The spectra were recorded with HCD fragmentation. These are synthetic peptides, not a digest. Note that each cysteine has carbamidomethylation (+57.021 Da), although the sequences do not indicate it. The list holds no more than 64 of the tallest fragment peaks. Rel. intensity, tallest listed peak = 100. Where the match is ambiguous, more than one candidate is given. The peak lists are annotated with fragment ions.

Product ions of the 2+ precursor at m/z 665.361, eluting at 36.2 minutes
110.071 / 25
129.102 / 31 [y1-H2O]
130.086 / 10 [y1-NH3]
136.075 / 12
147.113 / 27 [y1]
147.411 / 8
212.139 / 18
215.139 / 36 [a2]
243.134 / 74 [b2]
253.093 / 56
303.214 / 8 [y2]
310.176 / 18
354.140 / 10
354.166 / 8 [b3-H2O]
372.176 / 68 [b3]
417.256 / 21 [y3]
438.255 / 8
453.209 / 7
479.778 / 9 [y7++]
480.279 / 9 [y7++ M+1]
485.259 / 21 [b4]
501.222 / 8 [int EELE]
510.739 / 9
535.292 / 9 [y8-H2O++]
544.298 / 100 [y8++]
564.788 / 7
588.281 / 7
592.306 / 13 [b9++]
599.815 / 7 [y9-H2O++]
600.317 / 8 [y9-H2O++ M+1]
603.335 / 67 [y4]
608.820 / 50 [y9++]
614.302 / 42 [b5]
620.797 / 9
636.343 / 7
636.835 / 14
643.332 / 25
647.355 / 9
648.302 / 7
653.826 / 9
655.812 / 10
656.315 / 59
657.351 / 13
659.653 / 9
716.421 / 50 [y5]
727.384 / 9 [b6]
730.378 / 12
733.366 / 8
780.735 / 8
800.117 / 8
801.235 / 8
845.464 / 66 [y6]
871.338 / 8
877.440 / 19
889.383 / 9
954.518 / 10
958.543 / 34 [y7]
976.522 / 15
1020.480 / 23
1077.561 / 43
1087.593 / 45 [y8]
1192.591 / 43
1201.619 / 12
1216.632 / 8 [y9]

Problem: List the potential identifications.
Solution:
1. IEELEIWNRK (confidence 0.99)

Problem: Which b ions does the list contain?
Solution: b2, b3, b4, b5, b6 and b9.